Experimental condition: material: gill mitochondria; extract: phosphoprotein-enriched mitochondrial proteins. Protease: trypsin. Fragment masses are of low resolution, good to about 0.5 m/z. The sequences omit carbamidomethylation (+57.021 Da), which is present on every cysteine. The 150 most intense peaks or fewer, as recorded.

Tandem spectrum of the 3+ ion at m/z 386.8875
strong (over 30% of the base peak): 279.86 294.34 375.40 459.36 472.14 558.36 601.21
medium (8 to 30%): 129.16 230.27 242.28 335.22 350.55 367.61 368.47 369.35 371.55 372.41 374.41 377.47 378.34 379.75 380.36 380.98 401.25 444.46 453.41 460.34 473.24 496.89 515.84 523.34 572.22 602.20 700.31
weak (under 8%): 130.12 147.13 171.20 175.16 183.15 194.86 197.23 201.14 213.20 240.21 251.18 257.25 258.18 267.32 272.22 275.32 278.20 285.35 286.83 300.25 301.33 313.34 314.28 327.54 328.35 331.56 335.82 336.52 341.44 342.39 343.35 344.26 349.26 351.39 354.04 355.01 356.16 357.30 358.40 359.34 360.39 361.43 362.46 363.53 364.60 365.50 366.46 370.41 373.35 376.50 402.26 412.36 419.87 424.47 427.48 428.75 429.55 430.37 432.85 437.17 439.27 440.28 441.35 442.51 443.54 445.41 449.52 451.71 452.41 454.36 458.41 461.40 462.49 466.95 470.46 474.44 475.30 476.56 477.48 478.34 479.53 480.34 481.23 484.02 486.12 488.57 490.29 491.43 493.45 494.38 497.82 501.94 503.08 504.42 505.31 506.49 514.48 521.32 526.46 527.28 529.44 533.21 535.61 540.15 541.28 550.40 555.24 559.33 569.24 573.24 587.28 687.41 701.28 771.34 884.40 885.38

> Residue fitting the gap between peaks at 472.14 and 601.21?
gap=129.07; residue=glutamate (E); residue mass=129.04

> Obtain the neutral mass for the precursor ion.
Result 1157.641 Da; calc: (m/z − 1.00728) × 3.

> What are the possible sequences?
- RDEAEVALKK - 99%

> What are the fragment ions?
[(129.16, "a1 or y1-18"), (147.13, "y1"), (279.86, "y5(2+)"), (335.22, "y6-18(2+) or y9(3+)"), (350.55, "b6(2+)"), (379.75, "y7(2+)"), (380.98, "precursor-18(3+)"), (401.25, "b3"), (402.26, "b3 isotope"), (444.46, "y8(2+)"), (459.36, "y4"), (460.34, "y4 isotope"), (472.14, "b4"), (473.24, "b4 isotope"), (558.36, "y5"), (559.33, "y5 isotope"), (601.21, "b5"), (602.20, "b5 isotope"), (687.41, "y6"), (700.31, "b6"), (701.28, "b6 isotope"), (771.34, "b7"), (884.40, "b8"), (885.38, "b8 isotope")]

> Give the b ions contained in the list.
b3, b4, b5, b6, b7 and b8.

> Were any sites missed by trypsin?
It contains 2, located after R1 and K9.

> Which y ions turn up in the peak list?
y1, y4, y5, y6, y7 and y8.

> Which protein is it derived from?
Uncharacterized protein (A0A8W8IVL7), residues 234 to 243; number of other genes with the same peptide: 2.